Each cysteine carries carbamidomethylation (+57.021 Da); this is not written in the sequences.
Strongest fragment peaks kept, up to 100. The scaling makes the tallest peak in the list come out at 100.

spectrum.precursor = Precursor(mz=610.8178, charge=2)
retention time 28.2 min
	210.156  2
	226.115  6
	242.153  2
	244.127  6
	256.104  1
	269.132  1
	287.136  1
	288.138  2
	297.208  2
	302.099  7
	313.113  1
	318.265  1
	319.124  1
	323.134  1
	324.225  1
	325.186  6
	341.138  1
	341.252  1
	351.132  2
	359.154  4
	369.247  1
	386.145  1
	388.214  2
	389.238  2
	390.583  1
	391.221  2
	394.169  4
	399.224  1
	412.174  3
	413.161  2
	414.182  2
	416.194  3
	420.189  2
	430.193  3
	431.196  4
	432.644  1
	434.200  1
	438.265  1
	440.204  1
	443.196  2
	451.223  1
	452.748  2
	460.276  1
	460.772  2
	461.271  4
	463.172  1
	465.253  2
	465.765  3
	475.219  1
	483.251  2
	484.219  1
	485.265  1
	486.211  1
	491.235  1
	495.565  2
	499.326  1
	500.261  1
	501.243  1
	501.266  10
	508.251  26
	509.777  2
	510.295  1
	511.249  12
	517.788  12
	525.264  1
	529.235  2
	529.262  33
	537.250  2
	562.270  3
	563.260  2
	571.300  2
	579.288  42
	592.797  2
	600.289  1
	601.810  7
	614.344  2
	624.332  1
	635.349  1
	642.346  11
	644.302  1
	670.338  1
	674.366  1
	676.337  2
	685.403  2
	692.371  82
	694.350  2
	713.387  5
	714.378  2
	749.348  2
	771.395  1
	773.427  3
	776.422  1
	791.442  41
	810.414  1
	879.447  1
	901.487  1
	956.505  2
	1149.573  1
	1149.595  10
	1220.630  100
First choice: ADDKVLAGFER
Confidence: firm
Modifications: none
Elemental formula: C53H85N15O18
Precursor mass error: +1.1 ppm
Share of listed intensity explained: 76%
Organism: Caulobacter vibrioides
Neutral mass: 1219.621 Da
Matched peaks: DK internal at 244.127, y2-NH3 at 287.136, b3 at 302.099, KVL internal at 341.252, DDK internal at 359.154, b4-NH3 at 413.161, b4 at 430.193, y3-NH3 at 434.200, y3 at 451.223, y8(2+) at 460.276, a5 at 501.266, y4 at 508.251, b5-H2O at 511.249, y9(2+) at 517.788, b5 at 529.262, y5-NH3 at 562.270, y5 at 579.288, p-H2O(2+) at 601.810, b6-H2O at 624.332, b6 at 642.346, y6-H2O at 674.366, y6 at 692.371, b7 at 713.387, y7-H2O at 773.427, y7 at 791.442, y10 at 1149.595, p at 1220.630

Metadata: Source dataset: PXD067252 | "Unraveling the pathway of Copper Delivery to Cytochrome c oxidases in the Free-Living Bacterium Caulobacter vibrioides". Sample from Caulobacter vibrioides NA1000. Sample conditions: strain: NA1000; material: whole cells. Digestion enzyme: trypsin. The data come from timsTOF Pro.